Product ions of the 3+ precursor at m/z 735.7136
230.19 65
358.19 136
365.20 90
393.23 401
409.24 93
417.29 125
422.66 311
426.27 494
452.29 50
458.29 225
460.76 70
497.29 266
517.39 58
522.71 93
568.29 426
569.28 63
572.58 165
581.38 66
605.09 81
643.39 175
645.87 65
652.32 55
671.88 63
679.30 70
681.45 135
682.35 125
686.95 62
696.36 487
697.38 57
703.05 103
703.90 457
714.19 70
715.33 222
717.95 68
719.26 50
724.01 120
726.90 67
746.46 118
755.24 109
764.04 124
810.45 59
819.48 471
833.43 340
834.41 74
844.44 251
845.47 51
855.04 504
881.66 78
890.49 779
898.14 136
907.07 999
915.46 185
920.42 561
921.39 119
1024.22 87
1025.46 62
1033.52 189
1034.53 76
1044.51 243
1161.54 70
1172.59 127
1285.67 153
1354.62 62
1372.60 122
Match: (tmt)-YPPQEAEQLSHQAAPGPR, probability 99%
Modifications: a TMT 6/10/11-plex tag on the N-terminus | Explained intensity: 82% | Measured neutral mass: 2204.119 Da | Order not fixed by the main ion series: P2-Q4, P15-R18
Fragment annotation:
  358.19 b4++
  365.20 a1
  393.23 b1
  409.24 y4-NH3
  417.29 y8++
  426.27 y4
  458.29 b6++
  460.76 y9++
  497.29 y5
  517.39 y10++
  522.71 b7++
  568.29 y6
  572.58 y16+++ or y11-H2O++
  581.38 y11++
  605.09 y17+++
  643.39 b9++
  645.87 y12++
  679.30 y7-NH3
  681.45 y13++
  686.95 b10++
  696.36 y7
  715.33 b4
  755.24 b11++
  819.48 b12++
  833.43 y8
  834.41 y8 iso1
  844.44 b5
  845.47 b5 iso1
  855.04 b13++
  881.66 b14-H2O++
  890.49 b14++
  898.14 y17-H2O++
  907.07 y17++
  915.46 b6
  920.42 y9
  921.39 y9 iso1
  1033.52 y10
  1034.53 y10 iso1
  1044.51 b7
  1161.54 y11
  1172.59 b8
  1285.67 b9
  1354.62 b10-H2O
  1372.60 b10

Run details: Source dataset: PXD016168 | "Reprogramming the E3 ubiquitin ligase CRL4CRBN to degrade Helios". Source organism: Homo sapiens. Sample conditions: run type: fraction series; strain: Jurkat; material: cells; health: T-cell acute lymphoblastic leukemia cell line; time: 4 hours; tmt channels: vehicle (DMSO) x3, ALV1 1 µM, ALV2 1 µM; fraction: 5. The digest was prepared with trypsin. Data were collected with CID fragmentation on Orbitrap Fusion Lumos. Low-resolution MS/MS; allow 0.5 m/z on fragment masses.